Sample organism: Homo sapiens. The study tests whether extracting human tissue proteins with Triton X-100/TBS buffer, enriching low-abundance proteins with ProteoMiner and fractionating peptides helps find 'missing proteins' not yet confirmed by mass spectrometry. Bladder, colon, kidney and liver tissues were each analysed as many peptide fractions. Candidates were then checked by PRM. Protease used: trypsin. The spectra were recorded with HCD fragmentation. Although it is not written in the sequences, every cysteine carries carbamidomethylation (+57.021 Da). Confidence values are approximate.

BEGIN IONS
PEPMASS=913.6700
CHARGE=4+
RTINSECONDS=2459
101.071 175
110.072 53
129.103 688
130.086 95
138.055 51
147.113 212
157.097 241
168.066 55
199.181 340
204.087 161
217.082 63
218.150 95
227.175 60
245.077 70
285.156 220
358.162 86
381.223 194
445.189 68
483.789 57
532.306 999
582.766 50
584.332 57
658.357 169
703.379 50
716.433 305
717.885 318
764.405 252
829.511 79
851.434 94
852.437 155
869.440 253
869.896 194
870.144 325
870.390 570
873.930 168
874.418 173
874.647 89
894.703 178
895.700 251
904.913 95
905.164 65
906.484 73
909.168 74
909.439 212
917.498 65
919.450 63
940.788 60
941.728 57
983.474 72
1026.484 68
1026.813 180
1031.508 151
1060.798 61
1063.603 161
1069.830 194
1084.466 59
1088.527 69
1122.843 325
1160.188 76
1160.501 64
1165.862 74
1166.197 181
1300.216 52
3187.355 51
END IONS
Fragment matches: y1+ +K at 147.113, y2+ +A at 218.150, y8+ at 716.433, y9+ +I at 829.511, y10++ +H at 483.789, y18++ at 873.930, y19++ +A at 909.439, y23++ at 1088.527, y29+++ at 983.474, y30+++ +E at 1026.484, y32+++ +CE at 1122.843, b2+ +GV at 157.097, b3+ +Q at 285.156, b4+ +C at 445.189, b25+++ at 895.700, y1-NH3+ at 130.086, a2+ at 129.103, prec-NH3++++ at 909.168, Q immonium at 101.071, H immonium at 110.072, y30+++ isotope at 1026.813
What it could be:
- GVQCEEEEEEKKDSGVASTEDSSSSHITAAAIAAK selected as M+1, probability 90%
Modifications: only the fixed ones; Theoretical neutral mass: 3649.6537 Da; Intensity explained: 36%; Backbone bonds with an ion: 13 of 34; Source protein: Gephyrin (GPHN, Q9NQX3); Protein positions: 209-243; Organism: Homo sapiens; Order not fixed by the main ion series: G1-V2, E7-K12, D13-V16, S18-S25, T28-A33